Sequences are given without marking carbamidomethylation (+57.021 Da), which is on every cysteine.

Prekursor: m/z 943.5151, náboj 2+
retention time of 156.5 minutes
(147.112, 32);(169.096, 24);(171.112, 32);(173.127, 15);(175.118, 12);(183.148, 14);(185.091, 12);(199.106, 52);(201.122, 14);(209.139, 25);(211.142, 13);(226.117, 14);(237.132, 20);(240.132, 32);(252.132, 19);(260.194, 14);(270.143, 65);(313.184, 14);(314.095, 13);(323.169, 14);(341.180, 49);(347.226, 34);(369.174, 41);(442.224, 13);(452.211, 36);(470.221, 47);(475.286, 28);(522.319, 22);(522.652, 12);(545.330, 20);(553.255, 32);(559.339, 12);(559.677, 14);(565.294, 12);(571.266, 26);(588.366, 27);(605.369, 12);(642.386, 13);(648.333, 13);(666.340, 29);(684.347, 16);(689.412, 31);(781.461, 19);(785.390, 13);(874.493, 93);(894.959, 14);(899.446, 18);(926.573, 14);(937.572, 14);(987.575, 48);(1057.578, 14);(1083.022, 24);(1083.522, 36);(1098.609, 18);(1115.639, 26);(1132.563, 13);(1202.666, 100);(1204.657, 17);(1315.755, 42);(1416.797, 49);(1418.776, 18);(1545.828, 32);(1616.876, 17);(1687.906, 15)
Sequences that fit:
1. TPAAETLSQLGQTLQSLK (99%)
Error: -0.0 ppm
Share of listed intensity explained: 73%
Bonds covered: 15 of 17
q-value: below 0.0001
From protein: Neuronal pentraxin-1 (NPTX1, F7BPE4)
Organism: Macaca mulatta
Neutral mass: 1885.016 Da
Stretches of unproven order: T1-P2, G11-Q12
Annotation:
(147.112, 32) (y1);(169.096, 24) (internal PA);(171.112, 32) (a2);(173.127, 15) (internal LS-CO);(175.118, 12) (n/a);(183.148, 14) (n/a);(185.091, 12) (n/a);(199.106, 52) (b2);(201.122, 14) (internal LS);(209.139, 25) (n/a);(211.142, 13) (n/a);(226.117, 14) (n/a);(237.132, 20) (n/a);(240.132, 32) (internal PAA);(252.132, 19) (b3-H2O);(260.194, 14) (y2);(270.143, 65) (b3);(313.184, 14) (a4);(314.095, 13) (n/a);(323.169, 14) (b4-H2O);(341.180, 49) (b4);(347.226, 34) (y3);(369.174, 41) (internal PAAE);(442.224, 13) (a5);(452.211, 36) (b5-H2O);(470.221, 47) (b5);(475.286, 28) (y4);(522.319, 22) (n/a);(522.652, 12) (n/a);(545.330, 20) (n/a);(553.255, 32) (b6-H2O);(559.339, 12) (n/a);(559.677, 14) (n/a);(565.294, 12) (n/a);(571.266, 26) (b6);(588.366, 27) (y5);(605.369, 12) (n/a);(642.386, 13) (n/a);(648.333, 13) (n/a);(666.340, 29) (b7-H2O);(684.347, 16) (b7);(689.412, 31) (y6);(781.461, 19) (n/a);(785.390, 13) (n/a);(874.493, 93) (y8);(894.959, 14) (n/a);(899.446, 18) (b9);(926.573, 14) (n/a);(937.572, 14) (n/a);(987.575, 48) (y9);(1057.578, 14) (n/a);(1083.022, 24) (n/a);(1083.522, 36) (n/a);(1098.609, 18) (y10-NH3);(1115.639, 26) (y10);(1132.563, 13) (n/a);(1202.666, 100) (y11);(1204.657, 17) (n/a);(1315.755, 42) (y12);(1416.797, 49) (y13);(1418.776, 18) (n/a);(1545.828, 32) (y14);(1616.876, 17) (y15);(1687.906, 15) (y16)

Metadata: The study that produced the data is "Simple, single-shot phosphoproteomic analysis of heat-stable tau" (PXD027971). Species in the dataset: Macaca mulatta and Rattus norvegicus. Experimental condition: material: dorsolateral prefrontal cortex; time: 19.5 years of age; age group: aged, low tau phosphorylation; extract: heat-stable fraction, total lysate (unenriched). The protease here was trypsin. Source instrument: Q Exactive.